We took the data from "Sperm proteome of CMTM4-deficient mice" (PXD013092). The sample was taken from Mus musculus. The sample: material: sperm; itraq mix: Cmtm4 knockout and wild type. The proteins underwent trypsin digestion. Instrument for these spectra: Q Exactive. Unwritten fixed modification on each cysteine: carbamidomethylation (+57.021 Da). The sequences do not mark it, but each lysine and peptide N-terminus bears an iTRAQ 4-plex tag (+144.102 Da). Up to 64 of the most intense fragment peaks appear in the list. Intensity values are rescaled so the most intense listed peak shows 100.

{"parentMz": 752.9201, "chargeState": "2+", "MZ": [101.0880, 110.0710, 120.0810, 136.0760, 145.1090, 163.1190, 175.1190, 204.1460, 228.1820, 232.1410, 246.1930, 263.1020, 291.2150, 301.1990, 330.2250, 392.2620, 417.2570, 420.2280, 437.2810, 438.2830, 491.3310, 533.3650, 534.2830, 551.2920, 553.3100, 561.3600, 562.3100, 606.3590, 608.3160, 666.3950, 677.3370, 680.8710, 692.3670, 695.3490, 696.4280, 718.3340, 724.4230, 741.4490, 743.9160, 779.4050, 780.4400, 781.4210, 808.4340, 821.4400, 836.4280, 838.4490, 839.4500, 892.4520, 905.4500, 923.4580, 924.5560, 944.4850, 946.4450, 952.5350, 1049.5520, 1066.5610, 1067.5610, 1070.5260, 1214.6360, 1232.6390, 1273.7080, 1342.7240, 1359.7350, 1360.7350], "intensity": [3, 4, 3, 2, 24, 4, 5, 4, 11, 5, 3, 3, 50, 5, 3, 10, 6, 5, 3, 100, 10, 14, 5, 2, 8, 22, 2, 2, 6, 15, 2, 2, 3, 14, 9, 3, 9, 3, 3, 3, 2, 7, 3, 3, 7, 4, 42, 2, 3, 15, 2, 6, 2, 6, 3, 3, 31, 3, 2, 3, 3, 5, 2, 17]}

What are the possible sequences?
SGKYDLDFK
Match confidence: 99%

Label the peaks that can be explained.
imm F at 120.0810 | imm Y at 136.0760 | cleaved tag at 145.1090 | a1 at 204.1460 | b1 at 232.1410 | int(DF) at 263.1020 | y1 at 291.2150 | int(GK) at 330.2250 | b5^2 at 420.2280 | y2 at 438.2830 | a3 at 533.3650 | b7^2 at 534.2830 | int(KYD) at 551.2920 | y3 at 553.3100 | b3 at 561.3600 | int(GKYD) at 608.3160 | y4 at 666.3950 | a4 at 696.4280 | b4 at 724.4230 | precursor-H2O^2 at 743.9160 | y5 at 781.4210 | b5-H2O at 821.4400 | b5 at 839.4500 | y6 at 944.4850 | b6 at 952.5350 | b7-H2O at 1049.5520 | b7 at 1067.5610 | b8 at 1214.6360 | y8 at 1273.7080